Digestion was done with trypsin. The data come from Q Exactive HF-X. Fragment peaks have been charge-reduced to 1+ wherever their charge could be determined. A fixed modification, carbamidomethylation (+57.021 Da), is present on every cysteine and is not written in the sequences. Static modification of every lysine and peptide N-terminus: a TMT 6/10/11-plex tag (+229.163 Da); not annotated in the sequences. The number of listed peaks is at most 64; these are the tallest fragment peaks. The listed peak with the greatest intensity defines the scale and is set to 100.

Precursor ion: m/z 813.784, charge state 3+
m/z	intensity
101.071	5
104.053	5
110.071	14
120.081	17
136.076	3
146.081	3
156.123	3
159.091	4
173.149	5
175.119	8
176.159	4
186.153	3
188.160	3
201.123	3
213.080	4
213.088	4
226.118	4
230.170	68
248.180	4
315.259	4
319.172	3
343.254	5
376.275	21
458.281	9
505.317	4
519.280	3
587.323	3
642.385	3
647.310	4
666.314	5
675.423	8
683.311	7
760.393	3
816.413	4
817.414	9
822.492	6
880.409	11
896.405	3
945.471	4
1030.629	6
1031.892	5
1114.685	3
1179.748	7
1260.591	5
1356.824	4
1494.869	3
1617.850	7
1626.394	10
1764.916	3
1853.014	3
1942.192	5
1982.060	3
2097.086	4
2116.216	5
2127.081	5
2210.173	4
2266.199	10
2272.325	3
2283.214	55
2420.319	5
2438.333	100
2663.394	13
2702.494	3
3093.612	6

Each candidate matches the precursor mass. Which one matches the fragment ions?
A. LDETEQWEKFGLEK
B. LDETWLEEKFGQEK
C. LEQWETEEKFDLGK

Result: A, LDETEQWEKFGLEK. The b and y ions that match come to 17 for A, 8 for B and 3 for C.

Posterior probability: 99%
What each peak is:
230.170,tag ion
376.275,y1
120.081,Imm-F
817.414,b5
458.281,b2
675.423,y4
1617.850,b9
1179.748,y6
822.492,y5
343.254,b1
101.071,Imm-Q
1260.591,b8
2097.086,y13
945.471,b6
315.259,a1
505.317,y2
159.091,Imm-W
587.323,b3
1494.869,y8
1764.916,b10
1853.014,y11
1982.060,y12